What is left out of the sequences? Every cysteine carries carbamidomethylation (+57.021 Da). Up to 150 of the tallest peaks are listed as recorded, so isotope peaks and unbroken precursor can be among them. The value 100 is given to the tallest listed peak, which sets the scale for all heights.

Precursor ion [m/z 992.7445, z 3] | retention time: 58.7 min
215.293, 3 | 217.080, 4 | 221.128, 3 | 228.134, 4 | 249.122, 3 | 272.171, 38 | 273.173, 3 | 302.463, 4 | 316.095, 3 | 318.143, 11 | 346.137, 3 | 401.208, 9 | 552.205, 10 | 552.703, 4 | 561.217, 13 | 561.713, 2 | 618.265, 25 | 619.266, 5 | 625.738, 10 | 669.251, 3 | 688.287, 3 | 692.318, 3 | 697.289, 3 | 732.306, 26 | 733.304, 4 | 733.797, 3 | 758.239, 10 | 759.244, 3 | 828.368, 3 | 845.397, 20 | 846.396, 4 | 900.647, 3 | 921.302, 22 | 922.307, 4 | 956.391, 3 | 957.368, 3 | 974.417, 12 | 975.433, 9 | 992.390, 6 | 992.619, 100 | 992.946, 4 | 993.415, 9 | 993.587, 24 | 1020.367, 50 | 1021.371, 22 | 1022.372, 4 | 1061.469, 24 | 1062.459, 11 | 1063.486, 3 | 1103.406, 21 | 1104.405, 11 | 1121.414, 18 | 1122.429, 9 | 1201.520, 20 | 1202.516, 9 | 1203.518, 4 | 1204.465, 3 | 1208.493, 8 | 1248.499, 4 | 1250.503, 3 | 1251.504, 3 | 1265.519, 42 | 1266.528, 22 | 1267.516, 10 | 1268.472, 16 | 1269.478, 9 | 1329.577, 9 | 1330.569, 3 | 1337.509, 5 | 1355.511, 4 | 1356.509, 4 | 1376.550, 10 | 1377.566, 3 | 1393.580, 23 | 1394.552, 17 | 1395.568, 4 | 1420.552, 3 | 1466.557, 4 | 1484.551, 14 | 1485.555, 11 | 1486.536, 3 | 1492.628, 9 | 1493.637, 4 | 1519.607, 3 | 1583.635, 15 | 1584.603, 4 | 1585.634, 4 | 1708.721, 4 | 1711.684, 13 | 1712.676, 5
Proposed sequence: HGM[Oxidation]EDGDYVTFSEVQGM[Oxidation]SELNGCEPR
Certainty: very strong
Formula: C121H182N34O48S3; Theoretical neutral mass: 2975.2008 Da; Measured neutral mass: 2975.212 Da; Order taken from the database: H1-D7, G22-C23, P25-R26
Assigned peaks: int SE 217.08; int TF-CO 221.13; int VQ 228.13; int TF 249.12; y2 272.17; y2 iso1 273.17; y3 401.21; b10-H2O^2 552.21; b10-H2O^2 iso1 552.70; b10^2 561.22; y5 618.27; y5 iso1 619.27; b11-H2O^2 625.74; b12-H2O^2 669.25; y12-H2O^2 688.29; y12^2 697.29; y6 732.31; y6 iso1 733.30; b7 758.24; b7 iso1 759.24; y7-NH3 828.37; y7 845.40; y7 iso1 846.40; b8 921.30; b8 iso1 922.31; y8 974.42; b9 1020.37; b9 iso1 1021.37; b9 iso2 1022.37; y9 1061.47; b10-H2O 1103.41; b10-H2O iso1 1104.41; b10 1121.41; y11-CH4SO 1201.52; y11-CH4SO iso1 1202.52; y11-CH4SO iso2 1203.52; y10 1208.49; y11-NH3 1248.50; y11 1265.52; y11 iso1 1266.53; b11 1268.47; b11 iso1 1269.48; y12-CH4SO 1329.58; y12-CH4SO iso1 1330.57; b12-H2O 1337.51; b12 1355.51; b12 iso1 1356.51; y12-NH3 1376.55; y12 1393.58; b13-CH4SO 1420.55; b13-H2O 1466.56; b13 1484.55; b13 iso1 1485.56; y13 1492.63; y13 iso1 1493.64; b14 1583.64; y15 1708.72; b15 1711.68; b15 iso1 1712.68

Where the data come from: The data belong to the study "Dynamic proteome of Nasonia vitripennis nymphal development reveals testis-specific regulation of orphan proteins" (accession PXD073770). The sample was obtained from Nasonia vitripennis. Digestion of the proteins employed trypsin. MS used: Q Exactive HF.